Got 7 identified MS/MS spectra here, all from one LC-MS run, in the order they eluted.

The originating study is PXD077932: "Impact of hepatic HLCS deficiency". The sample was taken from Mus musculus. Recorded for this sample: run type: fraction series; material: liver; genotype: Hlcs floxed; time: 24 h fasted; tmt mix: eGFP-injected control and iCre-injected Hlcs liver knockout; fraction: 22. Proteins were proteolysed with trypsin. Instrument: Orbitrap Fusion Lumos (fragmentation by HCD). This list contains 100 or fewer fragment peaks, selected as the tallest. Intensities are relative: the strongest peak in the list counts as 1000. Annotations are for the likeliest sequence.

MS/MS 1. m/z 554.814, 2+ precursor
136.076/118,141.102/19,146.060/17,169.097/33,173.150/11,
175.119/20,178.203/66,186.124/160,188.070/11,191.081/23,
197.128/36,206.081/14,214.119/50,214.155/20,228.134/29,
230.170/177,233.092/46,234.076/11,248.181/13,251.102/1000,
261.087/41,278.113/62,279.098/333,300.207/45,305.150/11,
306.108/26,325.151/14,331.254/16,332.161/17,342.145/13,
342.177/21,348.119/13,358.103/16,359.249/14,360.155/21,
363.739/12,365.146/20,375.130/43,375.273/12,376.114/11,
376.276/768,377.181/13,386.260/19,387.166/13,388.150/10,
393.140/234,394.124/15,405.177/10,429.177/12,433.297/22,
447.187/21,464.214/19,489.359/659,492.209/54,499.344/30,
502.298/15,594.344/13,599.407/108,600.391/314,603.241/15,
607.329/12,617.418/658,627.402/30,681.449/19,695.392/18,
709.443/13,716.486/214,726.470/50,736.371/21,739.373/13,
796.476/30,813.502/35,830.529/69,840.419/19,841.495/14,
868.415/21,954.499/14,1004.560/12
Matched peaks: 376.276 = y1+ | 489.359 = y2+ | 617.418 = y3+ | 716.486 = y4+ | 830.529 = y5+ | 279.098 = b2+ | 393.140 = b3+ | 492.209 = b4+ | 359.249 = y1-NH3+ | 599.407 = y3-H2O+ | 600.391 = y3-NH3+ | 813.502 = y5-NH3+ | 261.087 = b2-H2O+ | 375.130 = b3-H2O+ | 376.114 = b3-NH3+ | 603.241 = b5-NH3+ | 251.102 = a2+ | 365.146 = a3+ | 464.214 = a4+ | 186.124 = int(NV-CO) | 214.119 = int(NV) | 228.134 = int(VQ) | 278.113 = int(YN) | 342.177 = int(NVQ) | 377.181 = int(YNV) | 136.076 = imm. Y | 230.170 = tag ion
Top hit: DYNVQIK(+229.16)
Match confidence: confident
Bonds covered: 5 of 6 | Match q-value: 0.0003 | Order not shown by the fragments: D1-Y2

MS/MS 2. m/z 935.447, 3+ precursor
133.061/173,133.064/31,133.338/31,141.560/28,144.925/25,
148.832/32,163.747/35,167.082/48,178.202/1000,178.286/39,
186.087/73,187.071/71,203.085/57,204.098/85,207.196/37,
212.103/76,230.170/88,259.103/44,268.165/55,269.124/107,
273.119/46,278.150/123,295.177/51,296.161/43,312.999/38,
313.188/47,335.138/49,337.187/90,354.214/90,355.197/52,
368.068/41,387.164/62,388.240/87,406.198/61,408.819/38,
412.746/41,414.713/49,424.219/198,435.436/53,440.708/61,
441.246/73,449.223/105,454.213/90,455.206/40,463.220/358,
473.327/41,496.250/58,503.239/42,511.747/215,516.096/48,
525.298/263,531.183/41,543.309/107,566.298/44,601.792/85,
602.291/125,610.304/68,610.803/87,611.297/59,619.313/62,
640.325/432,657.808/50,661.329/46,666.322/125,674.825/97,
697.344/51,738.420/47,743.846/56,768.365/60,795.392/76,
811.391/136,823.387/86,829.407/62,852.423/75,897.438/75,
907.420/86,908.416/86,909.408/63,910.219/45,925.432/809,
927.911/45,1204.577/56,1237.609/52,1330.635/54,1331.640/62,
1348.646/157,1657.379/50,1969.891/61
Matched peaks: 133.061 = y1+ | 204.098 = y2+ | 335.138 = y3+ | 388.240 = b2+ | 525.298 = b3+ | 640.325 = b4+ | 697.344 = b5+ | 811.391 = b6+ | 406.198 = b6++ | 925.432 = b7+ | 463.220 = b7++ | 511.747 = b8++ | 1348.646 = b11+ | 674.825 = b11++ | 186.087 = y2-H2O+ | 187.071 = y2-NH3+ | 907.420 = b7-H2O+ | 454.213 = b7-H2O++ | 601.792 = b10-H2O++ | 1330.635 = b11-H2O+ | 897.438 = a7+ | 203.085 = int(MA) | 212.103 = int(NP) | 259.103 = int(NSG) | 268.165 = int(PGL) | 269.124 = int(PNG) | 273.119 = int(SGQ) | 278.150 = int(PPT-H2O) | 296.161 = int(PPT) | 355.197 = int(PGLS) | 387.164 = int(NSGQ) | 424.219 = int(PPTQ) | 496.250 = int(PNGLN) | 230.170 = tag ion | 602.291 = b10-H2O++ M+1 | 908.416 = b7-H2O+ M+1 | 1331.640 = b11-H2O+ M+1
Top hit: (+229.16)-GTHN(+0.98)GNNPPTQPGLSPNGLNSGQMAN
Match confidence: probable
Bonds covered: 11 of 25 | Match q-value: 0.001 | Order not shown by the fragments: G1-T2, P9-Q11, P12-Q23

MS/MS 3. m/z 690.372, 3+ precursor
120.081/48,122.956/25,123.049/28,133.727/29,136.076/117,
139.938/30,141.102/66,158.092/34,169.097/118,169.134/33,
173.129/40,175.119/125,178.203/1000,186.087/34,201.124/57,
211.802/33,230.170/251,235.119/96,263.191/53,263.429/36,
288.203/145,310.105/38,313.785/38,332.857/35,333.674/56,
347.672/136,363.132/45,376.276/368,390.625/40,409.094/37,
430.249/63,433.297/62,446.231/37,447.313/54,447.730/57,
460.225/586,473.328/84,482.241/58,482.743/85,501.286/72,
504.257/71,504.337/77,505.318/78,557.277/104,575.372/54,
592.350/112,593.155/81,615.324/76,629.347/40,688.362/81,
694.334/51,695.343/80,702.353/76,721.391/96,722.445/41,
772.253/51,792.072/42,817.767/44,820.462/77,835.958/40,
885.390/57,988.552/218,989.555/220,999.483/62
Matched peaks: 376.276 = y1+ | 505.318 = y2+ | 592.350 = y3+ | 721.391 = y4+ | 820.462 = y5+ | 988.552 = y7+ | 460.225 = b2+ | 557.277 = b3+ | 694.334 = b4+ | 347.672 = b4++ | 447.730 = b6++ | 482.241 = b7-H2O++ | 230.170 = tag ion | 482.743 = b7-H2O++ M+1 | 695.343 = b4+ M+1 | 989.555 = y7+ M+1
Top hit: (+229.16)-DDPHLSSVPAVESEK(+229.16) as its M+1 isotope
Match confidence: confident
Bonds covered: 10 of 14 | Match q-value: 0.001 | Order not shown by the fragments: D1-D2, L5-S6, S7-V8, P9-A10

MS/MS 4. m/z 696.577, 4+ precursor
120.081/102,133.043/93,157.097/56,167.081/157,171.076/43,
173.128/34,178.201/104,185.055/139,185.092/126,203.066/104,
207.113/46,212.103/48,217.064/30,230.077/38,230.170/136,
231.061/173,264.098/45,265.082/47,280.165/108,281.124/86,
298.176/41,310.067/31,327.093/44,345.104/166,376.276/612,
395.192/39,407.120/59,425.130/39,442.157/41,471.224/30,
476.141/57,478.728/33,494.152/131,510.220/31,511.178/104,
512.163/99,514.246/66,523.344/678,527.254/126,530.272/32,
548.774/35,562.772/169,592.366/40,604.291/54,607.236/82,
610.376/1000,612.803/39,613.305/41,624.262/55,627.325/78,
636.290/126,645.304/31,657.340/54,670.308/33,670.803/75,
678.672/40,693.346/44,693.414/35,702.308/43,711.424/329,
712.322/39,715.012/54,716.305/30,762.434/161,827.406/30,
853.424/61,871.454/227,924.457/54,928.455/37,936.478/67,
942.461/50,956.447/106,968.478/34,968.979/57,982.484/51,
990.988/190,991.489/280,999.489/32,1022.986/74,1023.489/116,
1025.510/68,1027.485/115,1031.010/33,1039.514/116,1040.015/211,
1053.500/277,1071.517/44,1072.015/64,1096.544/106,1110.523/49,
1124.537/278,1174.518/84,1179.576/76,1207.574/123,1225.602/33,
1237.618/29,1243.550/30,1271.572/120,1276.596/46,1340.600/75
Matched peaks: 376.276 = y1+ | 523.344 = y2+ | 610.376 = y3+ | 711.424 = y4+ | 871.454 = y5+ | 645.304 = y9++ | 1022.986 = y15++ | 1071.517 = y16++ | 231.061 = b2+ | 345.104 = b3+ | 442.157 = b4+ | 592.366 = y3-H2O+ | 693.414 = y4-H2O+ | 1225.602 = y9-CH4SO+ | 613.305 = y9-CH4SO++ | 827.406 = y12-H2O++ | 990.988 = y15-CH4SO++ | 1039.514 = y16-CH4SO++ | 327.093 = b3-H2O+ | 425.130 = b4-NH3+ | 511.178 = b5-H2O+ | 512.163 = b5-NH3+ | 624.262 = b6-H2O+ | 203.066 = a2+ | 157.097 = int(PS-CO) | 167.081 = int(PS-H2O) | 185.092 = int(PS) | 212.103 = int(NP) | 230.077 = int(DN) | 280.165 = int(PSL-H2O) | 298.176 = int(PSL) | 471.224 = int(PPFE) | 530.272 = int(PFER) | 627.325 = int(PPFER) | 120.081 = imm. F | 133.043 = imm. C(cam) | 230.170 = tag ion | 991.489 = y15-CH4SO++ M+1 | 1023.489 = y15++ M+1 | 1040.015 = y16-CH4SO++ M+1 | 1072.015 = y16++ M+1
Top hit: DDNPSLPPFERPEAEAM(+15.99)C(+57.02)TSFK(+229.16)
Match confidence: probable
Bonds covered: 11 of 21 | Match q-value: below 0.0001 | Order not shown by the fragments: S5-L6, P8-E13, A14-M17

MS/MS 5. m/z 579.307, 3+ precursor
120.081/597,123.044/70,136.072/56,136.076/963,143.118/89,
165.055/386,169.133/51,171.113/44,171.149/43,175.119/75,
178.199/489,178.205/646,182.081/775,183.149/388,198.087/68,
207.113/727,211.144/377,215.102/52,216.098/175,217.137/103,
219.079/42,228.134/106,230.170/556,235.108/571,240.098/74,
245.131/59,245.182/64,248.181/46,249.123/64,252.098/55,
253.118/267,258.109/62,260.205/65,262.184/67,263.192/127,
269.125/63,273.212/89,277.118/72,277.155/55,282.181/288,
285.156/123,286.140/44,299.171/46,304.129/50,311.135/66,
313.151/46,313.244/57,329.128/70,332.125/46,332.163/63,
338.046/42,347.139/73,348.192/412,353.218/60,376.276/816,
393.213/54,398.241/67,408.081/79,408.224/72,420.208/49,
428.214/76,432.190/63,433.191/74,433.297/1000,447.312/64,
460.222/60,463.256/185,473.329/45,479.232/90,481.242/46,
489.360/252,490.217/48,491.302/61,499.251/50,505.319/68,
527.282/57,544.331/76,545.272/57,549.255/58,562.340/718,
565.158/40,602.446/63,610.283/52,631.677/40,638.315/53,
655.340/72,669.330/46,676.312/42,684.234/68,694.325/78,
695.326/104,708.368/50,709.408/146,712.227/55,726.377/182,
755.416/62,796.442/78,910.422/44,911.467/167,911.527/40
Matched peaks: 376.276 = y1+ | 433.297 = y2+ | 562.340 = y3+ | 709.408 = y4+ | 796.442 = y5+ | 911.467 = y6+ | 228.134 = b2+ | 285.156 = b3+ | 398.241 = b4+ | 527.282 = b5+ | 655.340 = b6+ | 726.377 = b7+ | 544.331 = y3-H2O+ | 638.315 = b6-NH3+ | 708.368 = b7-H2O+ | 286.140 = int(AVD) | 299.171 = int(QGL) | 428.214 = int(QGLE) | 120.081 = imm. F | 230.170 = tag ion
Top hit: VQGLEQAVDSFEGK(+229.16)
Match confidence: confident
Bonds covered: 12 of 13 | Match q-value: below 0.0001 | Order not shown by the fragments: V1-Q2

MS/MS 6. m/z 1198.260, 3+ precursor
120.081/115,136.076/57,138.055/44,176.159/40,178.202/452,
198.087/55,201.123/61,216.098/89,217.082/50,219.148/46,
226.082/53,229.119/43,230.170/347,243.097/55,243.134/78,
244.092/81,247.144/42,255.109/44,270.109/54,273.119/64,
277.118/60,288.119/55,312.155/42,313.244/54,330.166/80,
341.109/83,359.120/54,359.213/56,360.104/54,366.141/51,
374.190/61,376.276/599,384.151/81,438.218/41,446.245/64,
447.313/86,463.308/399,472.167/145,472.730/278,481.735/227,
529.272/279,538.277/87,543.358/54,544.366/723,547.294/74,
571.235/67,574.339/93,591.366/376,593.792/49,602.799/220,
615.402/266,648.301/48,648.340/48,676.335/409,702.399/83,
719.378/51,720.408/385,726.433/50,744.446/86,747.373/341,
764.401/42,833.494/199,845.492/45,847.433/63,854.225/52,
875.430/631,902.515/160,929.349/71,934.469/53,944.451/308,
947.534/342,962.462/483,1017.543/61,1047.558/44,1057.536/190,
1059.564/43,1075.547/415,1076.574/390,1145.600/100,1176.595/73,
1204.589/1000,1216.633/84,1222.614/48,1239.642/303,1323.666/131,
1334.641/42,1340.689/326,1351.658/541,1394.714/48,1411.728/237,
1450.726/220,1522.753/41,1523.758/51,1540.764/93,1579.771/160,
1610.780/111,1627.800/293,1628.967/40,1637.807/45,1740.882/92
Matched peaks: 376.276 = y1+ | 463.308 = y2+ | 591.366 = y3+ | 720.408 = y4+ | 833.494 = y5+ | 947.534 = y6+ | 1076.574 = y7+ | 1239.642 = y8+ | 1340.689 = y9+ | 1411.728 = y10+ | 1540.764 = y11+ | 1627.800 = y12+ | 1740.882 = y13+ | 359.213 = b1+ | 446.245 = b2+ | 547.294 = b3+ | 676.335 = b4+ | 747.373 = b5+ | 875.430 = b6+ | 962.462 = b7+ | 1075.547 = b8+ | 1204.589 = b9+ | 1351.658 = b10+ | 1450.726 = b11+ | 1579.771 = b12+ | 574.339 = y3-NH3+ | 702.399 = y4-H2O+ | 1222.614 = y8-NH3+ | 1323.666 = y9-NH3+ | 1522.753 = y11-H2O+ | 1610.780 = y12-NH3+ | 944.451 = b7-H2O+ | 1057.536 = b8-H2O+ | 1334.641 = b10-NH3+ | 648.340 = a4+ | 719.378 = a5+ | 847.433 = a6+ | 934.469 = a7+ | 1047.558 = a8+ | 1176.595 = a9+ | 198.087 = int(QS-H2O) | 201.123 = int(SL) | 216.098 = int(QS) | 217.082 = int(SE) | 219.148 = int(FV-CO) | 226.082 = int(EN-H2O) | 229.119 = int(VE) | 243.134 = int(LE) | 244.092 = int(EN) | 247.144 = int(FV) | 255.109 = int(GSQ-H2O) | 270.109 = int(SEA-H2O) | 273.119 = int(GSQ) | 277.118 = int(EF) | 288.119 = int(SEA) | 312.155 = int(SLE-H2O) | 330.166 = int(SLE) | 120.081 = imm. F | 136.076 = imm. Y | 230.170 = tag ion | 1523.758 = y11-H2O+ M+1
Top hit: (+229.16)-ESTEAQSLEFVEGSQISEATYENLEQSK(+229.16) as its M+1 isotope
Match confidence: confident
Bonds covered: 25 of 27 | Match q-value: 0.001 | Order not shown by the fragments: G13-Q15

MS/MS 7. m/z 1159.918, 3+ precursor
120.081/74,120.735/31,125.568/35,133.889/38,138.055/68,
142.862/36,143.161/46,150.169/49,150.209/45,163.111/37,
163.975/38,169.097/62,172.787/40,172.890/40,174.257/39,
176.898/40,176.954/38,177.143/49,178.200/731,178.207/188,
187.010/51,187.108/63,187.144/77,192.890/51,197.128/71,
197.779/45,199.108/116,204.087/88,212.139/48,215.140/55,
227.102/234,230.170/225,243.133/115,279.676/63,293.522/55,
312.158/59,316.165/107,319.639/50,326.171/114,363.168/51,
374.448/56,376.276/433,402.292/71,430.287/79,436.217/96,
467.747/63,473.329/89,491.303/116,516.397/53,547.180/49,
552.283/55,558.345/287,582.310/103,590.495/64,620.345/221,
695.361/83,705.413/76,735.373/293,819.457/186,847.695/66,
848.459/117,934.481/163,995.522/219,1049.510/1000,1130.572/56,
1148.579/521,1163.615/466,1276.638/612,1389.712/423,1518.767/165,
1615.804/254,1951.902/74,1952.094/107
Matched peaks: 376.276 = y1+ | 491.303 = y2+ | 620.345 = y3+ | 735.373 = y4+ | 848.459 = y5+ | 995.522 = y6+ | 1163.615 = y8+ | 582.310 = y8++ | 695.361 = y10++ | 1615.804 = y12+ | 430.287 = b2+ | 558.345 = b3+ | 705.413 = b4+ | 819.457 = b5+ | 934.481 = b6+ | 1049.510 = b7+ | 1148.579 = b8+ | 1276.638 = b9+ | 1389.712 = b10+ | 1518.767 = b11+ | 1130.572 = b8-H2O+ | 402.292 = a2+ | 169.097 = int(PA) | 187.144 = int(TI-CO) | 197.128 = int(TI-H2O) | 199.108 = int(EP-CO) | 215.140 = int(TI) | 227.102 = int(EP) | 243.133 = int(IE) | 316.165 = int(PAF) | 120.081 = imm. F | 230.170 = tag ion
Top hit: (+229.16)-TVQFNDDVQIETIEPEPEPAFIDEDK(+229.16) as its M+1 isotope
Match confidence: confident
Bonds covered: 19 of 25 | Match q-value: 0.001 | Order not shown by the fragments: T1-V2, T12-E14, P15-E16, P17-E18, P19-A20